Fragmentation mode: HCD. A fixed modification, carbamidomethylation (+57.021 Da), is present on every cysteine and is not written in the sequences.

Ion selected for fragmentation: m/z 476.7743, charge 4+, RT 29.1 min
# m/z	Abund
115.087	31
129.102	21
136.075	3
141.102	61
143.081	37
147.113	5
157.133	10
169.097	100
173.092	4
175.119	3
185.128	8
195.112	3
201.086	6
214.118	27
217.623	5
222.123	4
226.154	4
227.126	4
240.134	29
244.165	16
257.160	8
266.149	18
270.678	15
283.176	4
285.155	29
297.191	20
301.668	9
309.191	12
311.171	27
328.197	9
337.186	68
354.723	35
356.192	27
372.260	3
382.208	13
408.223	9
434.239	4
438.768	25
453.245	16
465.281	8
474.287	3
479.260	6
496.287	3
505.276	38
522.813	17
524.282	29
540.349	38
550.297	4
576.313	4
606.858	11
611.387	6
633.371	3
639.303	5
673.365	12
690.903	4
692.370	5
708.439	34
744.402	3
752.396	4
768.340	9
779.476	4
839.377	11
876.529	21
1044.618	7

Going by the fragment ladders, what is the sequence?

The precursor ion (m/z 476.7743, charge 4+) has a neutral mass of 1903.068 Da.

The y series is read from the C-terminus and starts from water plus a proton (19.018):
y1 147.113: +128.095 = K
y2 244.165: +97.052 = P
y3 372.260: +128.095 = K
y5 540.349: +168.089 = a gap that may be A + P (this step gives no order)
y6 611.387: +71.038 = A
y7 708.439: +97.052 = P
y8 779.476: +71.037 = A
y9 876.529: +97.053 = P
y11 1044.618: +168.089 = a gap that may be A + P (this step gives no order)
Last y ion to whole peptide (MH+): 859.46 = a gap that this step does not resolve

Beginning at a proton (1.007), read the b ions from the N-terminus:
b2 143.081: +142.074 = maybe A + A
b3 214.118: +71.037 = A
b4 285.155: +71.037 = A
b5 356.192: +71.037 = A
b6 453.245: +97.053 = P
b7 524.282: +71.037 = A
b9 692.370: +168.088 = a gap that may be A + P (this step gives no order)

Given the precursor mass, the b ion at 692.370 and the y ion at 1044.618 break bonds that are 168.09 apart: a gap that may be A + P (this step gives no order)

Partial sequence: {142.074}AAAPA{168.088}{168.09}{168.089}PAPA{168.089}KPK.

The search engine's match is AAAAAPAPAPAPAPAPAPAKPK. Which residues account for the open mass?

- AA: calculated 142.074, observed 142.074
- PA: calculated 168.090, observed 168.088
- PA: calculated 168.090, observed 168.09
- PA: calculated 168.090, observed 168.089
- PA: calculated 168.090, observed 168.089
Total: 1903.068 Da calculated, 1903.068 Da from the precursor.

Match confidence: confident, 99%
Matched peaks: 147.113 y1, 244.165 y2, 372.260 y3, 540.349 y5, 270.678 y5 2+, 611.387 y6, 708.439 y7, 354.723 y7 2+, 779.476 y8, 876.529 y9, 438.768 y9 2+, 474.287 y10 2+, 1044.618 y11, 522.813 y11 2+, 606.858 y13 2+, 690.903 y15 2+, 143.081 b2, 214.118 b3, 285.155 b4, 356.192 b5, 453.245 b6, 524.282 b7, 692.370 b9, 129.102 y1-H2O, 226.154 y2-H2O, 115.087 a2, 257.160 a4, 328.197 a5, 496.287 a7, 141.102 internal AP-CO, 169.097 internal AP, 240.134 internal AAP, 266.149 internal PAP, 297.191 internal PAK, 311.171 internal AAAP, 337.186 internal APAP, 434.239 internal PAPAP, 465.281 internal PAPAK, 505.276 internal PAPAPA